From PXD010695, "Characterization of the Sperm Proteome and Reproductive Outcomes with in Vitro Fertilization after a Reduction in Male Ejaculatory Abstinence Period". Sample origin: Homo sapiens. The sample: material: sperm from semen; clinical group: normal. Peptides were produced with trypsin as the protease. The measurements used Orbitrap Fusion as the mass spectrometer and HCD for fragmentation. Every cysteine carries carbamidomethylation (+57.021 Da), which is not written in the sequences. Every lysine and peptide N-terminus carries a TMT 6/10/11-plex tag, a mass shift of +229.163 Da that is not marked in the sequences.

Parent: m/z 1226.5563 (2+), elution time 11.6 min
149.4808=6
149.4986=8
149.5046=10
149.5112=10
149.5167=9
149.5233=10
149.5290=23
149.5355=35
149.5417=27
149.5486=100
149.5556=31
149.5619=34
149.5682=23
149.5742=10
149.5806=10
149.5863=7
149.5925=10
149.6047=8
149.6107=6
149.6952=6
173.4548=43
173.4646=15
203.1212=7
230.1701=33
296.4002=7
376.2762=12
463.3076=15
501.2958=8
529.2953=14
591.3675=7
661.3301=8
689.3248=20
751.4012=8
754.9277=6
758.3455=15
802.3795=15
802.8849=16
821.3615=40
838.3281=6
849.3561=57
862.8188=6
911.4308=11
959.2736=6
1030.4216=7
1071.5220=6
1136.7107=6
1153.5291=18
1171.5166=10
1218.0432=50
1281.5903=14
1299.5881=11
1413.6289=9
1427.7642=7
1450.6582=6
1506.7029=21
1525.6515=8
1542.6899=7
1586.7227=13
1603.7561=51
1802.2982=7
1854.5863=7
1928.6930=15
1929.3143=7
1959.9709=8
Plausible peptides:
1. GNQCCPPQQNQCCQSK 0.99
PTMs: only the fixed ones
Molecular formula: C90[13C]8H160N30[15N]2O33S4
Monoisotopic mass: 2451.0917 Da
Error: +2.6 ppm
Explained intensity: 44%
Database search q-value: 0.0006
From protein: Sperm mitochondrial-associated cysteine-rich protein (SMCP, P49901)
Position in protein: 15-30
Protein's organism: Homo sapiens
Neutral mass: 2451.098 Da
Fragment ions: 849.3561 is b5, 1603.7561 is y11, 1218.0432 is prec-NH3 2+, 821.3615 is a5, 230.1701 is cleaved tag, 1506.7029 is y10, 689.3248 is b4, 1153.5291 is y7, 802.8849 is y11 2+ isotope, 463.3076 is y2, 802.3795 is y11 2+, 529.2953 is b3, 1281.5903 is y8, 1586.7227 is y11-NH3, 376.2762 is y1, 911.4308 is y5, 1299.5881 is b9, 1171.5166 is b8, 1413.6289 is b10, 661.3301 is a4, 751.4012 is y4, 501.2958 is a3, 591.3675 is y3